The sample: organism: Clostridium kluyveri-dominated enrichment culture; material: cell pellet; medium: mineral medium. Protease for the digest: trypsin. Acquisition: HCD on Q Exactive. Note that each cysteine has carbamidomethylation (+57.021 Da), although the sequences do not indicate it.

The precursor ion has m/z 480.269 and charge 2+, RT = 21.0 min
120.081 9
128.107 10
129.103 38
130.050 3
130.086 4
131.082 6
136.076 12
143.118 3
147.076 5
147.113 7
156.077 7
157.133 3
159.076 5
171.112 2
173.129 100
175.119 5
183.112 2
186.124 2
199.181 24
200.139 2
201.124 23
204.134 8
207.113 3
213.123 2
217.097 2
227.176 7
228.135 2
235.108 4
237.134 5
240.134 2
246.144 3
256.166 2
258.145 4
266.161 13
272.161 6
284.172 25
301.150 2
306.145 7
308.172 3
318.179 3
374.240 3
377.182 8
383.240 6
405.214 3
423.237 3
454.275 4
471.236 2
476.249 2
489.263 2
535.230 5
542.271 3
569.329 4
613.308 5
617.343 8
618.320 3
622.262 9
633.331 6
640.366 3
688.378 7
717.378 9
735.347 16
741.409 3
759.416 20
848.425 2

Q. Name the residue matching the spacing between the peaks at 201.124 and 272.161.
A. The residue matching the gap of 71.037 is alanine (A), residue mass 71.037.

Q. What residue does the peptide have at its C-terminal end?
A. Lysine, K.

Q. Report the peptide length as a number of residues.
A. The peptide has 9 residues.

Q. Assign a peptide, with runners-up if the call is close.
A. SIAAYAVHK
Est. probability: 0.99

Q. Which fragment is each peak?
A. 173.129 (a2), 129.103 (y1-18), 284.172 (y2), 201.124 (b2), 759.416 (y7), 266.161 (y2-18), 136.076 (Y immonium), 377.182 (int(AAYA)), 617.343 (y5), 688.378 (y6), 147.113 (y1), 306.145 (int(AAY)), 383.240 (y3), 272.161 (b3), 237.134 (int(VH)), 454.275 (y4), 130.086 (y1-17), 235.108 (int(AY)), 405.214 (int(AYAV)), 143.118 (int(AV-28)), 207.113 (int(AY-28)), 308.172 (int(AVH)), 471.236 (int(YAVH)), 171.112 (int(AV)), 256.166 (int(IAA)), 183.112 (b2-18)

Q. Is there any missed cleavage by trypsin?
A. Zero.

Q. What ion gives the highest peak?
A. m/z 173.129 represents a2, namely the first 2 residues (SI), charge 1+, minus CO.

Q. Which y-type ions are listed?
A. y1, y2, y3, y4, y5, y6 and y7.

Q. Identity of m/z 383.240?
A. The signal at m/z 383.240 is annotated y3: the last 3 residues (VHK), charge 1+.